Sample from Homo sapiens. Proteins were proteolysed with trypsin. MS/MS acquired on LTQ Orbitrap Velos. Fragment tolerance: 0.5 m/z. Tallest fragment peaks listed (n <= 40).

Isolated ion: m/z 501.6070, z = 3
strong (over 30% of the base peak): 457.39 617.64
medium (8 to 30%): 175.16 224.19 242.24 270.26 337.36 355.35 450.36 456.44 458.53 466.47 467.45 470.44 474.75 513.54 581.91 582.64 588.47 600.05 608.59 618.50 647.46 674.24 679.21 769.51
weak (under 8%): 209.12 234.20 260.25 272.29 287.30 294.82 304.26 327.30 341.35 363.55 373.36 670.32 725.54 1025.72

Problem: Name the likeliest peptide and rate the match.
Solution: (+57.02)-VIAHGKDHPTAATK (highly likely)

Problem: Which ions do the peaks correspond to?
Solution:
y6: 588.47
y6²⁺: 294.82
y7: 725.54
y7²⁺: 363.55
y10: 1025.72
y10²⁺: 513.54
y11²⁺: 581.91
y12²⁺: 617.64
y13²⁺: 674.24
b2: 270.26
b3: 341.35
b7³⁺: 260.25
b13²⁺: 679.21
y4-NH3: 373.36
a2: 242.24

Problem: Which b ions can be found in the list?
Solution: b2, b3, b7 and b13.